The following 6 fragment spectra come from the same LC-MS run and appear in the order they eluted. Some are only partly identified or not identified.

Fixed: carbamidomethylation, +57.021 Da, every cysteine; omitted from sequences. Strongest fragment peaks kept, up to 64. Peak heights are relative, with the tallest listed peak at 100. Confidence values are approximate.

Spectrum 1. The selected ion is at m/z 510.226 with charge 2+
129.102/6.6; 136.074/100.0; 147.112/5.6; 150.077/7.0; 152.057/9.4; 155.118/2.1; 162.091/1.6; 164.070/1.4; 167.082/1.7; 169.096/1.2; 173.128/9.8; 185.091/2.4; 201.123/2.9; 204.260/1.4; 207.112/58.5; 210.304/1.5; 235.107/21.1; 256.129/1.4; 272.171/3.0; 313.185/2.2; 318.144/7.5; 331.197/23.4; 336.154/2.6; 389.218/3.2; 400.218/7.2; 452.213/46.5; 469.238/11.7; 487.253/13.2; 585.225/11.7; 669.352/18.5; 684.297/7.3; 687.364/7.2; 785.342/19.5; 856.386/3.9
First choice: YATVSS[+79.9663]PSK
Certainty: good, 95%
Order not fixed by the main ion series: S5-S6, P7-S8
Peaks accounted for: y1-18 at 129.102; imm Y at 136.074; y1 at 147.112; internal PS-18 at 167.082; internal TV-28 at 173.128; internal PS at 185.091; internal TV at 201.123; a2 at 207.112; b2 at 235.107; y3-18 at 313.185; b3-18 at 318.144; y3 at 331.197; b3 at 336.154; y4-98 at 400.218; y5-98 at 487.253; y5 at 585.225; y6 at 684.297; y7-98 at 687.364; y7 at 785.342; y8 at 856.386

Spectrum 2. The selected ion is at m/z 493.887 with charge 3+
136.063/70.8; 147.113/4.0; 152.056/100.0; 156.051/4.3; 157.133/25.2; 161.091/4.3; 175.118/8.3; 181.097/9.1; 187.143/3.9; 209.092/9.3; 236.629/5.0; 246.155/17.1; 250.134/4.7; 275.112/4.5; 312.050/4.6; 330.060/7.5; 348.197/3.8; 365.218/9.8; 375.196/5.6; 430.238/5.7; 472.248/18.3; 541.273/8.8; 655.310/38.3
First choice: EPAITSQNS[+79.9663]PEAR
Certainty: firm, 99%
Order not fixed by the main ion series: E1-S9
Peaks accounted for: y1 at 175.118; b2-18 at 209.092; y4^2+ at 236.629; y2 at 246.155; y3 at 375.196; y4 at 472.248; y5-98 at 541.273; y6-98 at 655.310

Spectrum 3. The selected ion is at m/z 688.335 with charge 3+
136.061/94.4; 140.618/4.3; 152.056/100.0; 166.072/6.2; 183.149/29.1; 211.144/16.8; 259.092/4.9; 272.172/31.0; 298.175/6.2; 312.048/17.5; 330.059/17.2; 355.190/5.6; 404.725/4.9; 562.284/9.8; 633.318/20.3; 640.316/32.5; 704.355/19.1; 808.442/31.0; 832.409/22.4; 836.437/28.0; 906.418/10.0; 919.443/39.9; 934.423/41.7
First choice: NNSRVS[+79.9663]PVPLSGAAAGTEQK
Certainty: fair, 75%
Also possible: NNS[+79.9663]RVSPVPLSGAAAGTEQK - speculative, 15%
Peaks accounted for (first sequence): internal PLS at 298.175; y5 at 562.284; y6 at 633.318; b6-98 at 640.316; y7 at 704.355; y9 at 832.409; b8-98 at 836.437; a8 at 906.418; y10 at 919.443; b8 at 934.423

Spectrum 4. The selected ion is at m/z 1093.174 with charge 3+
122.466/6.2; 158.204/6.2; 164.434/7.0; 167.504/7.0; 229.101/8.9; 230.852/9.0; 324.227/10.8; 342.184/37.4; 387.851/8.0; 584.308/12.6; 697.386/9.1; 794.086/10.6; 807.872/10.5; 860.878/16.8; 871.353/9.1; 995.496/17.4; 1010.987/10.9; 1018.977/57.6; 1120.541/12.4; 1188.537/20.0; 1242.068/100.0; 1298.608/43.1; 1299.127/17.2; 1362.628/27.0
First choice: MPLLELGGETTPPLSTERS[+79.9663]PEAVGSECPSR
Certainty: speculative, 30%
Also possible: MPLLELGGETTPPLSTERSPEAVGSECPS[+79.9663]R - speculative, 5%; MPLLELGGETT[+79.9663]PPLSTERSPEAVGSECPSR - speculative, 5%; MPLLELGGETTPPLSTERSPEAVGS[+79.9663]ECPSR - speculative, 5%
Peaks accounted for (first sequence): b2 at 229.101; internal PLL at 324.227; b3 at 342.184; b5 at 584.308; b6 at 697.386; y15^2+ at 871.353; y21-98^2+ at 1120.541; y11 at 1188.537; y24-98^2+ at 1242.068; y25-98^2+ at 1298.608

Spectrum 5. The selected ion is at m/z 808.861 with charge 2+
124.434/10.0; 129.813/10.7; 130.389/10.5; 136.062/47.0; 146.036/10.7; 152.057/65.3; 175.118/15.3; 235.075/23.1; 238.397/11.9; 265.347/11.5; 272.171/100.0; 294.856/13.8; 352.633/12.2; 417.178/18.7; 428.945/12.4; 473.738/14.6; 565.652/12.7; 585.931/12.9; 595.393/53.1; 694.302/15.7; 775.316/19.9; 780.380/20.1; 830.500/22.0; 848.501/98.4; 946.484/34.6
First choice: GVSM[+15.9949]S[+79.9663]LPSS[+79.9663]PLLPR
Certainty: tentative, 40%
Also possible: GVS[+79.9663]M[+15.9949]SLPSS[+79.9663]PLLPR - speculative, 30%; GVSM[+15.9949]S[+79.9663]LPS[+79.9663]SPLLPR - speculative, 10%; GVS[+79.9663]M[+15.9949]SLPS[+79.9663]SPLLPR - speculative, 10%
Peaks accounted for (first sequence): y1 at 175.118; internal SM[+15.9949] at 235.075; y2 at 272.171; y8^2+ at 473.738; y5 at 595.393; y8-98 at 848.501; y8 at 946.484

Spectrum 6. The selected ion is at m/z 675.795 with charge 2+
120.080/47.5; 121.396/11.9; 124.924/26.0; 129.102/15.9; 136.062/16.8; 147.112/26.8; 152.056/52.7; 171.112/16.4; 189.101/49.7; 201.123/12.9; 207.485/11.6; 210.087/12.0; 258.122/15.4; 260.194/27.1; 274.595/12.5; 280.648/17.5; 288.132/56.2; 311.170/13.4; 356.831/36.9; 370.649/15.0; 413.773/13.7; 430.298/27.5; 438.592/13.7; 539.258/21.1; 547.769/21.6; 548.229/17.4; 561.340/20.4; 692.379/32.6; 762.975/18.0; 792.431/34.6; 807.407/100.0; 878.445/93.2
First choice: ASS[+79.9663]FADMMGILK
Certainty: fair, 75%
Also possible: AS[+79.9663]SFADMMGILK - speculative, 25%
Peaks accounted for (first sequence): imm F at 120.080; y1-18 at 129.102; y1 at 147.112; internal GI at 171.112; y2 at 260.194; y4 at 430.298; y10-98^2+ at 547.769; y5 at 561.340; y6 at 692.379; y7 at 807.407; y8 at 878.445

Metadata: The material is from Homo sapiens. Sample conditions: material: cancer cell line. Enzyme: trypsin. Analysis was carried out on Q Exactive Plus.